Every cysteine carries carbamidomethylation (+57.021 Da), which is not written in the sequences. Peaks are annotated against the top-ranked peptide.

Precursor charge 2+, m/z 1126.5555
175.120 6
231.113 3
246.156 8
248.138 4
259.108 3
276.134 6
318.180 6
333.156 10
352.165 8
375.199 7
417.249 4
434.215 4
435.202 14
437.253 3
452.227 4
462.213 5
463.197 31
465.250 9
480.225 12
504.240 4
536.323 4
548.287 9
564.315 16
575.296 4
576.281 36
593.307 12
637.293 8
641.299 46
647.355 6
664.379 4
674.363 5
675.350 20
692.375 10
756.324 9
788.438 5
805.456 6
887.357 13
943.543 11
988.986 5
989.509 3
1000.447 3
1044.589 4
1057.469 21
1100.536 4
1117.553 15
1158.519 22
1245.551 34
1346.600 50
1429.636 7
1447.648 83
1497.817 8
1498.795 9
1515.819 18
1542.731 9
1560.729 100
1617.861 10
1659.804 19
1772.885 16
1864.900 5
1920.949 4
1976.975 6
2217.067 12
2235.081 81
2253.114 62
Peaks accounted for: 175.120 y1 | 246.156 y2 | 248.138 a2 | 259.108 b2-NH3 | 276.134 b2 | 318.180 int(GFL) | 333.156 b3 | 352.165 int(FGF) | 375.199 y3 | 417.249 int(GFLV) | 452.227 a4 | 462.213 b4-H2O | 463.197 b4-NH3 | 465.250 int(FGFL) | 480.225 b4 | 504.240 y4 | 575.296 b5-H2O | 576.281 b5-NH3 | 593.307 b5 | 641.299 y5 | 664.379 a6 | 674.363 b6-H2O | 675.350 b6-NH3 | 692.375 b6 | 756.324 y6 | 788.438 b7-NH3 | 805.456 b7 | 887.357 y7 | 988.986 y18^2 | 1000.447 y8 | 1057.469 y9 | 1117.553 precursor-H2O^2 | 1158.519 y10 | 1245.551 y11 | 1346.600 y12 | 1429.636 y13-H2O | 1447.648 y13 | 1542.731 y14-H2O | 1560.729 y14 | 1659.804 y15 | 1772.885 y16 | 1976.975 y18
Peptide: QFGFLVLTTSTGIMDHEEAR
How sure: 99%
Elemental formula: C99H154N26O32S | Cleavages seen: 18 of 19 | Species: Nematostella vectensis

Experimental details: Sample origin: Nematostella vectensis. Protein digestion was performed with trypsin. These spectra were measured on Q Exactive. The peak lists were processed by MaxQuant, which moves fragments of known charge to their 1+ m/z.